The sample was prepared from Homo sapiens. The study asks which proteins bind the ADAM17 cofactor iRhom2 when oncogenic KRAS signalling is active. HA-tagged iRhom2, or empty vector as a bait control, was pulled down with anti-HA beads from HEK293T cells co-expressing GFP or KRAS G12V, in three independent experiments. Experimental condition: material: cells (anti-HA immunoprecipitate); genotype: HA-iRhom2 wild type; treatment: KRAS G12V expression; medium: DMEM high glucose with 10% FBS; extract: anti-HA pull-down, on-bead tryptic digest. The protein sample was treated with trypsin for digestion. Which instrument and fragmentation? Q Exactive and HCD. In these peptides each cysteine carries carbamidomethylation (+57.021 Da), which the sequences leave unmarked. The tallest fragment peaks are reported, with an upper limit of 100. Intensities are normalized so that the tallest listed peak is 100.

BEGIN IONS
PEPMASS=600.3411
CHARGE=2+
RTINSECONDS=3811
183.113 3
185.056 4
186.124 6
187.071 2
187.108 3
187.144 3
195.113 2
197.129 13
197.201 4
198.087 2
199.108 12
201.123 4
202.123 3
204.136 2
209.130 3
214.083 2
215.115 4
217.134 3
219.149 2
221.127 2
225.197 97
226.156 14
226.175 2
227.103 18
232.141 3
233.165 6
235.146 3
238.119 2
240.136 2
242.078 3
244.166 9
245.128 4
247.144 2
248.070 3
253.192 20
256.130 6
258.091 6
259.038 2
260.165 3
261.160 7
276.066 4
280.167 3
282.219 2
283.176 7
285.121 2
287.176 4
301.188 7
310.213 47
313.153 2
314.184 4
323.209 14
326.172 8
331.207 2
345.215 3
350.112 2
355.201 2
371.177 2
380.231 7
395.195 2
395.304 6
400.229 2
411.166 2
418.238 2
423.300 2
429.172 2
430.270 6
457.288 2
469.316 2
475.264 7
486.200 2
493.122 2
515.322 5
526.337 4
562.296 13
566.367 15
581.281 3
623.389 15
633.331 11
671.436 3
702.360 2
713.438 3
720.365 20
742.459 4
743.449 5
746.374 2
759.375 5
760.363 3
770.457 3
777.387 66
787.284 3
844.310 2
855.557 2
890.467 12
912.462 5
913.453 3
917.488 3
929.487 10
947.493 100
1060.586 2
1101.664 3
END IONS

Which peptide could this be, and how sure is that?
[Delta:H(2)C(2)]-LLGLGSASGSVGR (confidence 0.90)

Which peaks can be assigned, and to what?
y2 232.14; y3 331.21; y4 418.24; y5 475.26; y6 562.30; y7 633.33; y8 720.37; y9 777.39; y10 890.47; y11 947.49; y12 1060.59; b2 253.19; b3 310.21; b4 423.30; y2-NH3 215.12; y3-NH3 314.18; y4-H2O 400.23; y8-H2O 702.36; y9-H2O 759.38; y9-NH3 760.36; y11-H2O 929.49; a2 225.20; a3 282.22; a4 395.30; internal-SV 187.11

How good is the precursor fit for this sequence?
m/z calculated: 600.3408. Resulting error: +0.6 ppm.

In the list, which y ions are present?
y2, y3, y4, y5, y6, y7, y8, y9, y10, y11 and y12.